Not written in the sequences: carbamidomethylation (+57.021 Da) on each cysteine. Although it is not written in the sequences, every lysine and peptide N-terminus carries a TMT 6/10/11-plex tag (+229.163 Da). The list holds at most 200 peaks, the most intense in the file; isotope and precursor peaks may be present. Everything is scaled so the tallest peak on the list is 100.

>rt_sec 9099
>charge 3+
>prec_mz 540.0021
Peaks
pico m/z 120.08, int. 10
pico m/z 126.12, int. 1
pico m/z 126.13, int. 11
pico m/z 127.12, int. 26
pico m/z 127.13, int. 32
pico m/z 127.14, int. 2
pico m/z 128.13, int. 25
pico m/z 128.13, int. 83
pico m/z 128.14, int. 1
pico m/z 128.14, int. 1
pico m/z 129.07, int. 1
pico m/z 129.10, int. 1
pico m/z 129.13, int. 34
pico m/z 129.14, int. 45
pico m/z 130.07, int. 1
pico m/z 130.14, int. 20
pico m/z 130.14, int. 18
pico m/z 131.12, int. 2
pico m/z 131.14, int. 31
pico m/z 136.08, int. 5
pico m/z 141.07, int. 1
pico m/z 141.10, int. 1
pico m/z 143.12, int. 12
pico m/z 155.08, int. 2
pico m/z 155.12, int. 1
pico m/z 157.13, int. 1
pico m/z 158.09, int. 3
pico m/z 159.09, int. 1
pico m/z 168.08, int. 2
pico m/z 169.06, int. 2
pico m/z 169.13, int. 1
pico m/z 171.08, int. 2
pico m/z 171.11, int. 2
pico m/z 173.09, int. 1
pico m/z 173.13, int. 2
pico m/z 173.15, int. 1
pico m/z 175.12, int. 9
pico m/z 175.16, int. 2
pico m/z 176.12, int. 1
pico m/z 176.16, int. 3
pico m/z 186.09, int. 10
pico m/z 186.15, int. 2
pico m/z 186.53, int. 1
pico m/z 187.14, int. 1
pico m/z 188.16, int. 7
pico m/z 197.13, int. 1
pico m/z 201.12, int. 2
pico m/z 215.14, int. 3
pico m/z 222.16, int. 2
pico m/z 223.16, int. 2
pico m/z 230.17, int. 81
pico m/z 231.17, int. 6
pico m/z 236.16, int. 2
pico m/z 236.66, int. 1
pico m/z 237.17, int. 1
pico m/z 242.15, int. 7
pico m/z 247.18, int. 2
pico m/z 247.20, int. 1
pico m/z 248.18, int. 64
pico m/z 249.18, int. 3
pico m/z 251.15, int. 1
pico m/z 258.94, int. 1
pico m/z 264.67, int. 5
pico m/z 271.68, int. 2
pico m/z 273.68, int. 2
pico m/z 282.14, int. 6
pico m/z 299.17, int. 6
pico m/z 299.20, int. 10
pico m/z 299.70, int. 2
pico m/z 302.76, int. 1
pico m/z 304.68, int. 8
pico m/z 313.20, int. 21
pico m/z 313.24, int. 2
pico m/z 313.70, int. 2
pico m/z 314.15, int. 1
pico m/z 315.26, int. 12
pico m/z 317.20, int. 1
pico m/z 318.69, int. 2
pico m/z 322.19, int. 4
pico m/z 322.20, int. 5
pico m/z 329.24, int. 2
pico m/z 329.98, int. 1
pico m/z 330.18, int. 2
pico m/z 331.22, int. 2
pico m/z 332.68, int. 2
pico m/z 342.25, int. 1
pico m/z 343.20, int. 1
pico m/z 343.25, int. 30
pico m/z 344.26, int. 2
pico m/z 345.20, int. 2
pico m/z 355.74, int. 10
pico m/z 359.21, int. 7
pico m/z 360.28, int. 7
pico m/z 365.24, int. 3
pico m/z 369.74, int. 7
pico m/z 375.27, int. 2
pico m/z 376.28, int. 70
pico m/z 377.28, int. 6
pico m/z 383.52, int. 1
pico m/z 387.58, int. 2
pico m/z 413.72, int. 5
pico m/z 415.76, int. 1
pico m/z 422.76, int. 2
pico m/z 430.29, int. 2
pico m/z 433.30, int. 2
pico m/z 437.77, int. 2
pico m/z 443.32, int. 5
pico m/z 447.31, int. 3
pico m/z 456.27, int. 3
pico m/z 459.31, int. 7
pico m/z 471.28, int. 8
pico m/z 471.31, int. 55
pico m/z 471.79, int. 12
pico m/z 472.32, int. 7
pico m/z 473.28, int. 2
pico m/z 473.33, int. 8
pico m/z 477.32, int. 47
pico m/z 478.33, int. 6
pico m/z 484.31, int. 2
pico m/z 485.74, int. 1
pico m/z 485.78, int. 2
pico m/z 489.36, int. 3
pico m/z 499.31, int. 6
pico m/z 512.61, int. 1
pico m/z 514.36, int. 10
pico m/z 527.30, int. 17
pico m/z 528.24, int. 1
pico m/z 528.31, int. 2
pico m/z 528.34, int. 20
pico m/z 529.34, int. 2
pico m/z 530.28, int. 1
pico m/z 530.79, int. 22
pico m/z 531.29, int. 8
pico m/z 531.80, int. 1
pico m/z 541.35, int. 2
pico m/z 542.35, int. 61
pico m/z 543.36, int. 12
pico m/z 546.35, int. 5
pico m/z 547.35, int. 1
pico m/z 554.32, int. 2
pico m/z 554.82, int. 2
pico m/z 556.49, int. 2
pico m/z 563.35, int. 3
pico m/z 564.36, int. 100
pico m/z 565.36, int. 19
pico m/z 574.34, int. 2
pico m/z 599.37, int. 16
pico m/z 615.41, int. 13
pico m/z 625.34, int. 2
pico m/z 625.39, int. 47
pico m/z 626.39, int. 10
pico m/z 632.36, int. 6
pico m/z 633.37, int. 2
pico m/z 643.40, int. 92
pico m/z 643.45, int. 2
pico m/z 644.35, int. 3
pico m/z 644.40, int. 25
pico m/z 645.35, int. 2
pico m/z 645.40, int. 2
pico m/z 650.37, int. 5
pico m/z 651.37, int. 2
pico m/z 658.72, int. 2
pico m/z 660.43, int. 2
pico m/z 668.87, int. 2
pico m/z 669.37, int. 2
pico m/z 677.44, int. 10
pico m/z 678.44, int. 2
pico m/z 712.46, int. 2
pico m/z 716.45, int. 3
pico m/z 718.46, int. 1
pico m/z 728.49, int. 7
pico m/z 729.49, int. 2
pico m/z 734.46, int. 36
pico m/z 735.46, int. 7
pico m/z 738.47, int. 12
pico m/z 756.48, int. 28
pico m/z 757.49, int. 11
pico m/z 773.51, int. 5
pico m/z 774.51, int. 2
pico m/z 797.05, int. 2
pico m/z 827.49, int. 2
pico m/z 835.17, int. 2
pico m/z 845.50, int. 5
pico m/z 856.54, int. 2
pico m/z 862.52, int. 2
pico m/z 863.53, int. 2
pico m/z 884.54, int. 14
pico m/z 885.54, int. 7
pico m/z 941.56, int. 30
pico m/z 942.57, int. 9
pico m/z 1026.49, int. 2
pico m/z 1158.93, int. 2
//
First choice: LQATLQGLSTK - 99%
PTMs: only the fixed ones | Formula: C66[13C]8H130N16[15N]2O21 | Mass error: -1.4 ppm | Explained intensity: 73% | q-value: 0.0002 | Source protein: Ras GTPase-activating-like protein IQGAP3 (IQGAP3, Q86VI3) | Protein positions: 1487-1497 | Order not fixed by the main ion series: none
Interpreted peaks: 126.12: reporter ion | 126.13: reporter ion | 127.12: reporter ion | 127.13: reporter ion | 127.14: reporter ion | 128.13: reporter ion | 128.13: reporter ion | 128.14: reporter ion | 128.14: reporter ion | 129.13: reporter ion | 129.14: reporter ion | 130.14: reporter ion | 130.14: reporter ion | 131.14: reporter ion | 143.12: int GL-CO | 155.08: int AT-H2O | 158.09: int QG-CO | 171.11: int GL | 173.09: int AT | 173.13: int LS-CO | 186.09: int QG | 187.14: int TL-CO | 197.13: int TL-H2O | 201.12: int LS | 215.14: int TL | 230.17: tag ion | 231.17: tag ion M+1 | 242.15: int LQ | 273.68: y_3-H2O(2+) | 299.17: int LQG | 315.26: a_1 | 343.20: int TLQ | 343.25: b_1 | 344.26: b_1 M+1 | 376.28: y_1 | 377.28: y_1 M+1 | 422.76: y_6-H2O(2+) | 443.32: a_2 | 459.31: y_2-H2O | 471.31: b_2 | 472.32: b_2 M+1 | 477.32: y_2 | 478.33: y_2 M+1 | 514.36: a_3 | 542.35: b_3 | 543.36: b_3 M+1 | 546.35: y_3-H2O | 547.35: y_3-H2O M+1 | 564.36: y_3 | 565.36: y_3 M+1 | 615.41: a_4 | 625.39: b_4-H2O | 626.39: b_4-H2O M+1 | 643.40: b_4 | 644.40: b_4 M+1 | 645.40: b_4 M+2 | 677.44: y_4 | 678.44: y_4 M+1 | 716.45: y_5-H2O | 728.49: a_5 | 729.49: a_5 M+1 | 734.46: y_5 | 735.46: y_5 M+1 | 738.47: b_5-H2O | 756.48: b_5 | 757.49: b_5 M+1 | 845.50: y_6-NH3 | 856.54: a_6 | 862.52: y_6 | 884.54: b_6 | 885.54: b_6 M+1 | 941.56: b_7 | 942.57: b_7 M+1

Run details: This sample is of Homo sapiens origin. Experimental condition: material: lung tissue; clinical group: never-smoker lung adenocarcinoma without EGFR or ALK alteration; extract: tryptic peptides, high-pH reversed-phase fraction, global proteome; fraction: 1. The peptides result from digestion with trypsin. Which instrument and fragmentation? Q Exactive and HCD.